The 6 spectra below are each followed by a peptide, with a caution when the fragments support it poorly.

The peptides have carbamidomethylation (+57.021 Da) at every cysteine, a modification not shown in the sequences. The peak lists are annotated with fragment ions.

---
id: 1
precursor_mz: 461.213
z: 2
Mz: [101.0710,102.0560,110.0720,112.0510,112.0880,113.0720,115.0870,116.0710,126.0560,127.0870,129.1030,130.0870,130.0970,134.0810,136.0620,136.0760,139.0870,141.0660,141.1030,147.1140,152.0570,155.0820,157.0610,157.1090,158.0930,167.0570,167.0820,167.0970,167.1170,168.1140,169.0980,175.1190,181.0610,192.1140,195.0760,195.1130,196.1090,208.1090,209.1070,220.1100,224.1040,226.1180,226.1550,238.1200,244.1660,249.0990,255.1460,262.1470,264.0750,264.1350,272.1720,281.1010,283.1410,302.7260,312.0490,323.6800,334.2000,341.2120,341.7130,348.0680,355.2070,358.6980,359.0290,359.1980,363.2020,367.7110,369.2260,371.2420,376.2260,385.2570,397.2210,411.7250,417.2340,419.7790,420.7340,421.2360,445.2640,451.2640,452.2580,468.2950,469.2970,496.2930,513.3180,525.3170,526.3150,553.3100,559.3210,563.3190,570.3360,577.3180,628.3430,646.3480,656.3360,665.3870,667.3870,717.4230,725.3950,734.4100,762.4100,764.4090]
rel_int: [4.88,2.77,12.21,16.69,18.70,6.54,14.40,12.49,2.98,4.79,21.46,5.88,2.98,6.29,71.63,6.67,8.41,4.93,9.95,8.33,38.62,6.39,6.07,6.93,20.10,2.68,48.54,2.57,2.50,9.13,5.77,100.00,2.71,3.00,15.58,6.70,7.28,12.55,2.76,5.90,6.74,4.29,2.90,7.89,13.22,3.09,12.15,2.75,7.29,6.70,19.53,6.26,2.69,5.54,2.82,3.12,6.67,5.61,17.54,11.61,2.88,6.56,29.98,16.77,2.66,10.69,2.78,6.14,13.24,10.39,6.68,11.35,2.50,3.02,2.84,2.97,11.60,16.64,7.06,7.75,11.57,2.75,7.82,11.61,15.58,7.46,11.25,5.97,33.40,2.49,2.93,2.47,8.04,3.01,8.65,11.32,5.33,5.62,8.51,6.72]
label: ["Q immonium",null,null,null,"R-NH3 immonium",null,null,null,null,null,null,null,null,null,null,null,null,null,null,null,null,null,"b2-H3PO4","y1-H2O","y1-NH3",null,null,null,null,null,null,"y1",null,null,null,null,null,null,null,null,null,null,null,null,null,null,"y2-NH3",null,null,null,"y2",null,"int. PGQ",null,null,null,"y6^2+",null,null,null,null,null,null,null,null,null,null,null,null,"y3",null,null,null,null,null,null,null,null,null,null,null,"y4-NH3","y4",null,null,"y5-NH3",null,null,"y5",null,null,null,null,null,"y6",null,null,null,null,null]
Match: SS[Phospho]PGQLPR
Chance of being right: 0.80
Not ruled out: S[Phospho]SPGQLPR (prob. 0.20)

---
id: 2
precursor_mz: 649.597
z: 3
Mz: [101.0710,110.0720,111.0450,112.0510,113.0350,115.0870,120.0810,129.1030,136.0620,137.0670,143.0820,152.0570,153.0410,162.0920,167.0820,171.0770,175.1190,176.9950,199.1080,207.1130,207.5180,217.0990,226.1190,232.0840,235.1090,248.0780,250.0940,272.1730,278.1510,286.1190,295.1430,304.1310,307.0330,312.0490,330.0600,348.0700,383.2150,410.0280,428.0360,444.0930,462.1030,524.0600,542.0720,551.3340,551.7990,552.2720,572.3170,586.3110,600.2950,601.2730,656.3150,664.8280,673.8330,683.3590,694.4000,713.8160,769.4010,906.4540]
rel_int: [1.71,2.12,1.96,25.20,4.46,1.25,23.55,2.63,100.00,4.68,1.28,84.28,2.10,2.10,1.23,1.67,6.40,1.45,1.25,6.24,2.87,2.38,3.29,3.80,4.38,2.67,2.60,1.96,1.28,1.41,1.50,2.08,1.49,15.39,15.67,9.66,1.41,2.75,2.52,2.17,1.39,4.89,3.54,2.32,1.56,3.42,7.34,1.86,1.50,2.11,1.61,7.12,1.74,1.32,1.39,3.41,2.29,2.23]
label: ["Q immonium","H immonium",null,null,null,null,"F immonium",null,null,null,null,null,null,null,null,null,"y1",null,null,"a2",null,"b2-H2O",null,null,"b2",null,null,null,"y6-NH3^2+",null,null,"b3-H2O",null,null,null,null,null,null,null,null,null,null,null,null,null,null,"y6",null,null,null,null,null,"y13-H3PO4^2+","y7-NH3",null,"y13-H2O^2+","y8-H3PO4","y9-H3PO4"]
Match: FSST[Phospho]PQSQHS[Phospho]QPASAAR
Chance of being right: 0.40
Not ruled out: FSS[Phospho]TPQSQHS[Phospho]QPASAAR (prob. 0.25); FSSTPQS[Phospho]QHS[Phospho]QPASAAR (prob. 0.15); anything else (prob. 0.20)

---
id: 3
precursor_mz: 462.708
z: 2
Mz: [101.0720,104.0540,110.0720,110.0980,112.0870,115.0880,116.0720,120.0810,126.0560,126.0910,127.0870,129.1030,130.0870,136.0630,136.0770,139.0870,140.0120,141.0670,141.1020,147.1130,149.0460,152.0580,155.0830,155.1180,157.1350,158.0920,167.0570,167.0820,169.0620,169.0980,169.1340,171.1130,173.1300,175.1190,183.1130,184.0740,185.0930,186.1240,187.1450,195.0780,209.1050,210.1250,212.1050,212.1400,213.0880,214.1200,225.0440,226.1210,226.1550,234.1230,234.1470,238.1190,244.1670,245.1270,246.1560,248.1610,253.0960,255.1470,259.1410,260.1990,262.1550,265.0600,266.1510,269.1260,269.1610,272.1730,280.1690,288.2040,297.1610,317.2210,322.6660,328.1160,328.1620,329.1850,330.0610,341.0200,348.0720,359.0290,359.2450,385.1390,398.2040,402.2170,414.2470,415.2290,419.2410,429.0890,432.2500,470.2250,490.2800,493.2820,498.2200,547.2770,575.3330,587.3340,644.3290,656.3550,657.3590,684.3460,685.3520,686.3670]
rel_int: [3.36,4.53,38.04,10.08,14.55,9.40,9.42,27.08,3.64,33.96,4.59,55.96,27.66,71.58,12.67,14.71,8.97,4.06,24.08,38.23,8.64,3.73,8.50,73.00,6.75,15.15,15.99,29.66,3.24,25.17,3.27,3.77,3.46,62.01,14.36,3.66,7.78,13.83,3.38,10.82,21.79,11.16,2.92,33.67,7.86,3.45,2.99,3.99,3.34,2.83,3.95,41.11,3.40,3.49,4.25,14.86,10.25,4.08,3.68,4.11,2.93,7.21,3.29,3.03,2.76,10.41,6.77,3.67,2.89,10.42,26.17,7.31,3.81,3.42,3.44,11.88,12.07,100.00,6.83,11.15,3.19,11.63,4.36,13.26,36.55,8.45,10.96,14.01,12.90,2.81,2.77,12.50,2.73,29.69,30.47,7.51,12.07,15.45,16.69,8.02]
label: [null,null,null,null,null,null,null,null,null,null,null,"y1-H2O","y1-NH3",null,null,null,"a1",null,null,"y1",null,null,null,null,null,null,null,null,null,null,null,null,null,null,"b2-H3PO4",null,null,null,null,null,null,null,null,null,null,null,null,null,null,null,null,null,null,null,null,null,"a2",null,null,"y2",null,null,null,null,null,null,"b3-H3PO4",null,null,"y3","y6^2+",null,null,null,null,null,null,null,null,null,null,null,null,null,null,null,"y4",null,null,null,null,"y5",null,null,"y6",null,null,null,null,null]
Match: S[Phospho]LPDDGIK
Chance of being right: 0.90
Modifications: phosphorylation on S1
Matched intensity: 18%
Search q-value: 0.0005

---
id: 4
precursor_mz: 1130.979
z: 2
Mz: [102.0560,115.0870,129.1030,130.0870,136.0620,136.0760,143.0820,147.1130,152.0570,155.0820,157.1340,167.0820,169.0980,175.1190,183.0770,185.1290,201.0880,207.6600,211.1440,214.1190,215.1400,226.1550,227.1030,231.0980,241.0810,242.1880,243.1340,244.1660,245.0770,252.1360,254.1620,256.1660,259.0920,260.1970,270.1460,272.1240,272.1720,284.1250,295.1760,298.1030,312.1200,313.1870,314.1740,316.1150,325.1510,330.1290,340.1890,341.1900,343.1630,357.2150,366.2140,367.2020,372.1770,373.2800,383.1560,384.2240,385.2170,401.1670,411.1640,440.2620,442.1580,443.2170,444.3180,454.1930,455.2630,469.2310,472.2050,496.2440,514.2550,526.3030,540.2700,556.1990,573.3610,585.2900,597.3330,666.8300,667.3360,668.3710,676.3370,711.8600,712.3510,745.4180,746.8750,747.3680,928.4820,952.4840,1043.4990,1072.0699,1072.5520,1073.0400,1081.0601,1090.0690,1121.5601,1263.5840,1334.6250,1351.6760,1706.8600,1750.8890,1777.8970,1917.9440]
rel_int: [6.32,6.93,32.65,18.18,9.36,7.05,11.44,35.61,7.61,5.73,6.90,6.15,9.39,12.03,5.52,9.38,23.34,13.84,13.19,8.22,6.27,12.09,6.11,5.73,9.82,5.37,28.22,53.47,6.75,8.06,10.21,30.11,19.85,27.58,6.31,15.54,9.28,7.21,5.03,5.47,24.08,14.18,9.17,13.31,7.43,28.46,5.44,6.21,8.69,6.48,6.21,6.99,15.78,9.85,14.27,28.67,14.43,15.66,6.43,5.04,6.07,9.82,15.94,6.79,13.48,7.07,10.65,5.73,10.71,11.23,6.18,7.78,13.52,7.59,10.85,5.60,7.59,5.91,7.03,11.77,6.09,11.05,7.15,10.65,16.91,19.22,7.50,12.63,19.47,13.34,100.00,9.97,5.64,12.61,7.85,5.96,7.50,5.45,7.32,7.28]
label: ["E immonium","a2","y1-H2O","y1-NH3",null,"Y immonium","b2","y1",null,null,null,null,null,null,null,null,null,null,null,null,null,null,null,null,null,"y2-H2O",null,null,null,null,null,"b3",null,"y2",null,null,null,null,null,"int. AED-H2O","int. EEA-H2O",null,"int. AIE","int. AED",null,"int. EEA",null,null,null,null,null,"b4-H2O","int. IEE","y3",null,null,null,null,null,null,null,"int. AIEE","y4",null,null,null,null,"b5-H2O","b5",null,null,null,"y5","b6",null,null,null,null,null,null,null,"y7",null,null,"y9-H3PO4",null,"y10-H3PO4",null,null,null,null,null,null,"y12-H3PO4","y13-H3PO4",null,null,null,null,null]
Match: AAIEEAEDAGYDNS[Phospho]GDEAIIK
Chance of being right: 0.99
Modifications: phosphorylation on S14
Matched intensity: 33%
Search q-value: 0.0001

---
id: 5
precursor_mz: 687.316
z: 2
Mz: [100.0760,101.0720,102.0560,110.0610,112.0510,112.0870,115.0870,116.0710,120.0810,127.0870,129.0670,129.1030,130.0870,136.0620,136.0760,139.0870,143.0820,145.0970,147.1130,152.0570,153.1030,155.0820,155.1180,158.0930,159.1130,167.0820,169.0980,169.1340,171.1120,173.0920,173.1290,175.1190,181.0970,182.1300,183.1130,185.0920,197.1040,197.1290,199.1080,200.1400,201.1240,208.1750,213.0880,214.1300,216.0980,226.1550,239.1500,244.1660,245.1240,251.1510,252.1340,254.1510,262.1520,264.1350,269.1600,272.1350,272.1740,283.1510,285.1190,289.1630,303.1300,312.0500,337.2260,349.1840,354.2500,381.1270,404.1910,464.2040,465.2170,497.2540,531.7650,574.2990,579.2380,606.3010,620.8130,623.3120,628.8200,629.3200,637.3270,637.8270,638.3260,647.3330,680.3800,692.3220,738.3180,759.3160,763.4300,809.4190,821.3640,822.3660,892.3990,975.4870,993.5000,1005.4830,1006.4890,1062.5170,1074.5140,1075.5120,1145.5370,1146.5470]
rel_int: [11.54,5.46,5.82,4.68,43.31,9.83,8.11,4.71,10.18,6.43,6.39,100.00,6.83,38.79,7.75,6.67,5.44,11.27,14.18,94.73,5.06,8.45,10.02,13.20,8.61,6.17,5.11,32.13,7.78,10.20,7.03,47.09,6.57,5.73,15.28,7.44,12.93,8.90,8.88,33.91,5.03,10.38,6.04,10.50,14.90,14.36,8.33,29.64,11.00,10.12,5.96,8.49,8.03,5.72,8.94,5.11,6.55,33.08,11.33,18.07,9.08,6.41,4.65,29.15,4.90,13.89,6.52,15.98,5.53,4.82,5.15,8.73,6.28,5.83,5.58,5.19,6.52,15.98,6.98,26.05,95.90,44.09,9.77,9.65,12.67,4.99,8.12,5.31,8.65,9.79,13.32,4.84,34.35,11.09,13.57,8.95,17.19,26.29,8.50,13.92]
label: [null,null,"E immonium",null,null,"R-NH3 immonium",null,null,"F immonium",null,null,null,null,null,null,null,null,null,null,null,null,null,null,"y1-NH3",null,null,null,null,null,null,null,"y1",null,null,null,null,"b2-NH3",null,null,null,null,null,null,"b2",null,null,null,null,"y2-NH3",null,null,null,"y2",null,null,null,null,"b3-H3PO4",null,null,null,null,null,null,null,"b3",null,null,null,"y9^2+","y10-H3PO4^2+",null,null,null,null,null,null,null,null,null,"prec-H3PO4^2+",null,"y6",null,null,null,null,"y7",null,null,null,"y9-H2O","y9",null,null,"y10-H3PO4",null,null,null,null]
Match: GRS[Phospho]PSETGFISR
Chance of being right: 0.99
Modifications: phosphorylation on S3
Matched intensity: 24%
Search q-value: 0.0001

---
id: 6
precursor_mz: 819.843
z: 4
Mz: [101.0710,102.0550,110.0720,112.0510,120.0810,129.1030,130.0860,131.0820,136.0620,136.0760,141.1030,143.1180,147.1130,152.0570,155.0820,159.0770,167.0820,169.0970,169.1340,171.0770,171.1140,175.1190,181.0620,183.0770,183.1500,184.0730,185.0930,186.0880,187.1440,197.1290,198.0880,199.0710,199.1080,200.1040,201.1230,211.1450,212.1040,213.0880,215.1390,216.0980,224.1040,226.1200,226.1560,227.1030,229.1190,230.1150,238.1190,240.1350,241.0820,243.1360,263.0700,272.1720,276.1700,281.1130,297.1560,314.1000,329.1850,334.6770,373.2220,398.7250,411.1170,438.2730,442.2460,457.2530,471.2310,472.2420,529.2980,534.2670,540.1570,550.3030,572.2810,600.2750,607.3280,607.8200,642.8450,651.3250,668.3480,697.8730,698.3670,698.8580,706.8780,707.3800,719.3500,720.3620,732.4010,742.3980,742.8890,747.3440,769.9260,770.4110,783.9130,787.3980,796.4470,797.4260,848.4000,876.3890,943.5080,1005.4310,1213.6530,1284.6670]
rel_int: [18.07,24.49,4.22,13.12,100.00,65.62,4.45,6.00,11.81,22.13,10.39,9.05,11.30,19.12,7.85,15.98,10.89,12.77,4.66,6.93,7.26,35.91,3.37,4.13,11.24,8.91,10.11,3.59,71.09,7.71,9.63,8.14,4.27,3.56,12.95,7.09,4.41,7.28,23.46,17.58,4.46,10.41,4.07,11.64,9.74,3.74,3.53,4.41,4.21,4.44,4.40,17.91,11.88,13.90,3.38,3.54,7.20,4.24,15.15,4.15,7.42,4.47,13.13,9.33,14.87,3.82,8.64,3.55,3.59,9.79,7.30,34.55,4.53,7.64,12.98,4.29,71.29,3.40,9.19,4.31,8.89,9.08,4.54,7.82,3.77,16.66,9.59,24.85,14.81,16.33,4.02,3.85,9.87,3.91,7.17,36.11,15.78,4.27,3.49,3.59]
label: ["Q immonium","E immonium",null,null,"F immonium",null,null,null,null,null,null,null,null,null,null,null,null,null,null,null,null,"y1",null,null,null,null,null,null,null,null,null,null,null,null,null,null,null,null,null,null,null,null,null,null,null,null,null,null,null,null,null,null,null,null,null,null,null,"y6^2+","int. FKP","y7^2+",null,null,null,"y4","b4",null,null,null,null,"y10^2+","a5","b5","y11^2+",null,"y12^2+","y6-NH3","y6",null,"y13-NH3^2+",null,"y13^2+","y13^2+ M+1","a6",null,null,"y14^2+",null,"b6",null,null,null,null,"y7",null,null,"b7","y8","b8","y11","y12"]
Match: ARQDEFEES[Phospho]DDEDM[Oxidation]AQANGVFKPNGPQR
Chance of being right: 0.99
Modifications: phosphorylation on S9 and oxidation on M14
Matched intensity: 42%
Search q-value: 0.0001

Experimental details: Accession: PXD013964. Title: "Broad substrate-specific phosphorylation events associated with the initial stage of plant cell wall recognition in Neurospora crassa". This one is from Neurospora crassa. The peptides result from digestion with trypsin. What were the spectra measured on? Q Exactive.